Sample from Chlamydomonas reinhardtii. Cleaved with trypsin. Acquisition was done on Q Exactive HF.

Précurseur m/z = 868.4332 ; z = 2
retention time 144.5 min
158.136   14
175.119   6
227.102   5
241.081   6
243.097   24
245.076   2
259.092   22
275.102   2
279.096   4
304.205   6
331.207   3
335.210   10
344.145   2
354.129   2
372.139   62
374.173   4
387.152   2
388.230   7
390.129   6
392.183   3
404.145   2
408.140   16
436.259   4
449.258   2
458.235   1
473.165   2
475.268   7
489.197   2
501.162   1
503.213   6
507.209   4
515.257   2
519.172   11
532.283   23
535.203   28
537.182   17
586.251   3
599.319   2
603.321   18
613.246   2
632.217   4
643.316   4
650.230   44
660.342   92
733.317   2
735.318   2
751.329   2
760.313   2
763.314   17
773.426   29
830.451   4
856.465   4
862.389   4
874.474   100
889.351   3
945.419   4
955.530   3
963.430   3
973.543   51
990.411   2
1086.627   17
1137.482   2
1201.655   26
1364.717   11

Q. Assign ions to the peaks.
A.
- y1, 175.119
- y3, 331.207
- y4, 388.230
- y6, 532.283
- y7, 603.321
- y8, 660.342
- y9, 773.426
- y10, 874.474
- y11, 973.543
- y12, 1086.627
- y13, 1201.655
- y14, 1364.717
- b2, 243.097
- b3, 372.139
- b4, 535.203
- b5, 650.230
- b6, 763.314
- b7, 862.389
- b8, 963.430
- y5-17, 458.235
- y6-17, 515.257
- y8-17, 643.316
- y10-18, 856.465
- y11-18, 955.530
- b3-18, 354.129
- b5-18, 632.217
- b8-18, 945.419
- a3, 344.145
- a4, 507.209
- a6, 735.318
- EE-18 internal, 241.081
- EE internal, 259.092
- YD internal, 279.096
- EYD-18 internal, 390.129
- YDL internal, 392.183
- EYD internal, 408.140
- EEYD internal, 537.182

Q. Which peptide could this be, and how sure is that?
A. [Acetyl]-AEEYDLVTLGAGSGGVR
Conf.: 0.99

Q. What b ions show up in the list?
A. b2, b3, b4, b5, b6, b7 and b8.

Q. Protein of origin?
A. glutathione-disulfide reductase (CHLRE_06g262100v5, A0A2K3DMT3), residues 2 to 18.

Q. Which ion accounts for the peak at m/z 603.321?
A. That's y7 at m/z 603.321, in other words the last 7 residues (AGSGGVR), charge 1+.

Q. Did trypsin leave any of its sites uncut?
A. Zero missed sites.